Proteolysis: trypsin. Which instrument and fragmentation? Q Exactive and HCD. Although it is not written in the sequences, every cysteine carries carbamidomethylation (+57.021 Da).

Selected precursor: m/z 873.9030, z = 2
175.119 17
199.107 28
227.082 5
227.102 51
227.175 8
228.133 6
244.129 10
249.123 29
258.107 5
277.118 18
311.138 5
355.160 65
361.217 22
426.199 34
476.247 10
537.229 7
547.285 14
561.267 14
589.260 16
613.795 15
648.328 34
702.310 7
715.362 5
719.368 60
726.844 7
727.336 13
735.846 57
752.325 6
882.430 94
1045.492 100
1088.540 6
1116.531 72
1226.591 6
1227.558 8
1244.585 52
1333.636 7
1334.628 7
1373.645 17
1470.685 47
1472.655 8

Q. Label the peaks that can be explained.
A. 175.119 is y(1), 361.217 is y(3), 476.247 is y(4), 547.285 is y(5), 648.328 is y(6), 719.368 is y(7), 882.430 is y(8), 1045.492 is y(9), 1116.531 is y(10), 1244.585 is y(11), 1470.685 is y(13), 735.846 is y(13)++, 277.118 is b(2), 702.310 is b(6), 1227.558 is y(11)-NH3, 613.795 is y(11)-H2O++, 726.844 is y(13)-H2O++, 727.336 is y(13)-NH3++, 249.123 is a(2), 199.107 is internal-EP-CO, 227.102 is internal-EP, 244.129 is internal-ATA, 258.107 is internal-EQ, 355.160 is internal-PEQ, 426.199 is internal-PEQA, 589.260 is internal-PEQAY, 752.325 is internal-PEQAYY

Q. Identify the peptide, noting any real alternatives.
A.
1) FEPEQAYYATADSVR (confident)